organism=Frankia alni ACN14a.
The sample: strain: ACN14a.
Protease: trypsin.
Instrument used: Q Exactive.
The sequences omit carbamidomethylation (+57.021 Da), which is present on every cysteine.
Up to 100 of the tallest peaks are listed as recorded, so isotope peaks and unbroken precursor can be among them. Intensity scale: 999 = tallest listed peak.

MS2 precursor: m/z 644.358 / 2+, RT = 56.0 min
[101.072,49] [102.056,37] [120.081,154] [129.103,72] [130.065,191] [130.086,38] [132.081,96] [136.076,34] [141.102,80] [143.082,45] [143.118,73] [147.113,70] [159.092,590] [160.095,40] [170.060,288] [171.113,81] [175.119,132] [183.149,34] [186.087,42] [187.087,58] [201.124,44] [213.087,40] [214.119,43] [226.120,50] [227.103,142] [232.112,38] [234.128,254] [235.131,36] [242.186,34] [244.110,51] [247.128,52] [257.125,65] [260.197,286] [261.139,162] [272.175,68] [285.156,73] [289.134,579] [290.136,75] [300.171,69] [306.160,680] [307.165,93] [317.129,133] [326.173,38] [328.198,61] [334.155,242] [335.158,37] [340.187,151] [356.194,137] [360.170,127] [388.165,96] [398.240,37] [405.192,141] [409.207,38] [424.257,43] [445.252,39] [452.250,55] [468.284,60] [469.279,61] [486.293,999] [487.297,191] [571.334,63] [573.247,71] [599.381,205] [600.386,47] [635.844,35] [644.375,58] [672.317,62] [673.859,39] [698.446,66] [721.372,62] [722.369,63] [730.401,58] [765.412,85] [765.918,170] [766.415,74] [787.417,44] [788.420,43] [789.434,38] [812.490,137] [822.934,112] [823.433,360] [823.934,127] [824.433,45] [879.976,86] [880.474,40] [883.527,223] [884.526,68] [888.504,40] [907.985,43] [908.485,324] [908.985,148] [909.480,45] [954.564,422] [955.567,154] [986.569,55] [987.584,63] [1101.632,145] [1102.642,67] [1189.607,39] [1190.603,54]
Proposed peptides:
1) WFAANVLPELK [very strong, 99%]
Mods: none | Theoretical neutral mass: 1286.7023 Da | Matched intensity: 52% | Bond coverage: 9 of 10 | Protein match: Broad-specificity linear acyl-CoA dehydrogenase FadE5 (FRAAL0066, Q0RUJ1) | Protein positions: 636-646 | Observed mass: 1286.701 Da
Annotation:
y4	486.293
a2	306.160
imm W	159.092
y9	954.564
y2	260.197
b2	334.155
y8	883.527
y5	599.381
y4 iso1	487.297
y9 iso1	955.567
imm F	120.081
int LPE	340.187
y10	1101.632
int PE	227.103
b3	405.192
y7	812.490
int AANV	356.194
a2 iso1	307.165
int ANV	285.156
y1-H2O	129.103
b5-NH3	573.247
y1	147.113
y8 iso1	884.526
y10 iso1	1102.642
y6	698.446
int AAN	257.125
b6-NH3	672.317
y4-H2O	468.284
y5 iso1	600.386
int AA	143.082
int NV	214.119
int NVLP	424.257
int AN	186.087
imm W iso1	160.095
y1-NH3	130.086
int ANVL	398.240
b2 iso1	335.158
imm E	102.056
precursor-NH3++	635.844
y2-H2O	242.186